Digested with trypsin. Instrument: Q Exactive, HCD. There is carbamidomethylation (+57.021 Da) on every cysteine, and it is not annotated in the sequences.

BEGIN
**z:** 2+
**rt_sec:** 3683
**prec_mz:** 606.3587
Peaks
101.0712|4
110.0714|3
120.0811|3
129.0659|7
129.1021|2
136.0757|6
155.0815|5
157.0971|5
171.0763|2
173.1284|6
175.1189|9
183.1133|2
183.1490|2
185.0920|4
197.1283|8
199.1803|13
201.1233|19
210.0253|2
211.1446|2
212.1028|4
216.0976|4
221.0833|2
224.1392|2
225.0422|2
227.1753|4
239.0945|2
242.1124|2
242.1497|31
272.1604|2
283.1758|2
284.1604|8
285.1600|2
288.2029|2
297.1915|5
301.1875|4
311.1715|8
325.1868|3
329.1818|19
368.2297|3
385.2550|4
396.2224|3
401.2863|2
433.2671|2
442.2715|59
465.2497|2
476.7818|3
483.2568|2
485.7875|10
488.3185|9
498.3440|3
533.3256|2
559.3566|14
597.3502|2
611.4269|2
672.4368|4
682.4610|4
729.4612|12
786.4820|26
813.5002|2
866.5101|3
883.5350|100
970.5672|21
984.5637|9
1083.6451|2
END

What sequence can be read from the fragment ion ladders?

Precursor record: m/z 606.3587 | charge 2+ | neutral mass 1210.703 Da.

Series: y; read from: C-terminus; start: water plus a proton (19.018):
y1 175.1189: +156.1011 = R
y2 288.2029: +113.0840 = L/I
y3 401.2863: +113.0834 = L/I
y4 488.3185: +87.0322 = S
y5 559.3566: +71.0381 = A
y6 672.4368: +113.0802 = L/I
y7 729.4612: +57.0244 = G
y8 786.4820: +57.0208 = G
y9 883.5350: +97.0530 = P
y10 970.5672: +87.0322 = S
y11 1083.6451: +113.0779 = L/I
Gap from the last y ion to MH+: 128.07 = a gap consistent with Q, or A + G

b ions: N-terminus first, starting mass one proton (1.007):
b 129.0659: +128.0586 = a gap consistent with Q, or A + G
b 242.1497: +113.0838 = L/I
b 329.1818: +87.0321 = S
b 483.2568: +154.0750 = a gap consistent with G + P

The steps fix <128.0586>LSPGGLASLLR, where a mass stands for residues that they leave open. Mass does not tell L from I, so L stands for either.

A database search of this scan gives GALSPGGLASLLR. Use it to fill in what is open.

128.0586: GA, 128.059 by calculation
The peptide's calculated mass is 1210.703 Da.

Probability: 0.99
Marked peaks: 175.1189 (y1+), 288.2029 (y2+), 401.2863 (y3+), 488.3185 (y4+), 559.3566 (y5+), 672.4368 (y6+), 729.4612 (y7+), 786.4820 (y8+), 883.5350 (y9+), 442.2715 (y9++), 970.5672 (y10+), 485.7875 (y10++), 1083.6451 (y11+), 129.0659 (b2+), 242.1497 (b3+), 329.1818 (b4+), 483.2568 (b6+), 866.5101 (y9-NH3+), 433.2671 (y9-H2O++), 476.7818 (y10-H2O++), 533.3256 (y11-H2O++), 224.1392 (b3-H2O+), 311.1715 (b4-H2O+), 465.2497 (b6-H2O+), 101.0712 (a2+), 301.1875 (a4+), 597.3502 (parent-H2O++), 155.0815 (PG internal), 157.0971 (SP-CO internal), 173.1284 (LS-CO internal), 183.1133 (LS-H2O internal), 185.0920 (SP internal), 201.1233 (LS internal), 212.1028 (PGG internal), 242.1124 (SPG internal), 272.1604 (ALS internal), 325.1868 (PGGL internal), 396.2224 (PGGLA internal)
Likely co-fragmented peptide: LIGNMALLPIR, charge 2, m/z 605.87; its peaks: 227.1753 (b2+), 385.2550 (y3+), 611.4269 (y5+), 682.4610 (y6+), 813.5002 (y7+), 984.5637 (y9+)